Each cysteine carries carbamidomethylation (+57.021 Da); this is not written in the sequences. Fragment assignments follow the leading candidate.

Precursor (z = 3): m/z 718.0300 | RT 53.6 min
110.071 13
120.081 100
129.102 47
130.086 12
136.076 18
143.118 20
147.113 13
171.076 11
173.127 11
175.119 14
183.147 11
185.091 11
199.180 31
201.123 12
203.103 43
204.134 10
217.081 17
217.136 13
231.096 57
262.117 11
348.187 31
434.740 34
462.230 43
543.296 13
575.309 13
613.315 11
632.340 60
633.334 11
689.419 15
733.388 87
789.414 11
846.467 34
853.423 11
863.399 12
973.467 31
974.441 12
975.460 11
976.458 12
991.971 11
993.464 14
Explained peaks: 147.11: y1 | 204.13: y2 | 348.19: y4 | 462.23: y5 | 575.31: y6 | 632.34: y7 | 733.39: y8 | 846.47: y9 | 231.10: b2 | 973.47: b9 | 129.10: y1-H2O | 130.09: y1-NH3 | 203.10: a2 | 262.12: internal-FN | 543.30: internal-PLFNA | 120.08: imm F
Top candidate: TEVNGFDPLFNAITGLNGSGK as its M+1 isotope, highly likely, 85%
Calculated monoisotopic mass: 2150.0644 Da; Residues whose order the peaks leave open: T1-E2, V3-L9, F10-A12, G18-S19

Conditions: The sample was prepared from Homo sapiens. Protease: trypsin. MS2 fragmentation method: HCD.